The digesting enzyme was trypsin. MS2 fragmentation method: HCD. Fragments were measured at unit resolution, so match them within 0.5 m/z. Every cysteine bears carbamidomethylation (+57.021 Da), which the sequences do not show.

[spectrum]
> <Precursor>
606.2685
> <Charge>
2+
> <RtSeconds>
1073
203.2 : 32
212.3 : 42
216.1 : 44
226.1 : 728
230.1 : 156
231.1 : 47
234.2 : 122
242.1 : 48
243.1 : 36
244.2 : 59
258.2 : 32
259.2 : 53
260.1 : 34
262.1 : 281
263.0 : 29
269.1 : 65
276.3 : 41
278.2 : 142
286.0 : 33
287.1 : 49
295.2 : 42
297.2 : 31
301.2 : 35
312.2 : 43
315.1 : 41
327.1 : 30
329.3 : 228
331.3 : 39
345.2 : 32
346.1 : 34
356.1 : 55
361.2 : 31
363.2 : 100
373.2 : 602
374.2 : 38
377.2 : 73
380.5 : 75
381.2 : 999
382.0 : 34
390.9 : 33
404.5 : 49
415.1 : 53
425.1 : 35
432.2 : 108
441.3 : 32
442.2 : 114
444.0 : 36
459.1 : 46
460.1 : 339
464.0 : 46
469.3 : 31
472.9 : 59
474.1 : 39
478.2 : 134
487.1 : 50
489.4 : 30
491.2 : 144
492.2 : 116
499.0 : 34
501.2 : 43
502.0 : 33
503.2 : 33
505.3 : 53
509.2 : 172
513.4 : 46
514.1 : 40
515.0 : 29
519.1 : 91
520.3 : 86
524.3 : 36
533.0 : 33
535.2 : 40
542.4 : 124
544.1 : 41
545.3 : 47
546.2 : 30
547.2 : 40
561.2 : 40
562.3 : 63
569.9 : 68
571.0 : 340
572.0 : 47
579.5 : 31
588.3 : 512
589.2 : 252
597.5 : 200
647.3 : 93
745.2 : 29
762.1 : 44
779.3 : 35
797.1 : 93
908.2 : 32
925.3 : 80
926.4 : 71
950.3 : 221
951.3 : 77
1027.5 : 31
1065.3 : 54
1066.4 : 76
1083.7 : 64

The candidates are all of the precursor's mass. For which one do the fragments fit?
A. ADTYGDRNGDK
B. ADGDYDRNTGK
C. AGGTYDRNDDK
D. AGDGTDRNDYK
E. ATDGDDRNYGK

C fits best.

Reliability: secure, 99%
Explained peaks: 571.0: y10²⁺ | 262.1: y2 | 950.3: b9 | 597.5: precursor-H2O²⁺ | 491.2: y4 | 542.4: y9²⁺ | 432.2: b5-H2O | 647.3: y5 | 925.3: y7 | 951.3: b9 iso1 | 1066.4: y9-NH3 | 377.2: y3 | 269.1: b4-H2O | 259.2: a4 | 287.1: b4 | 547.2: b6-H2O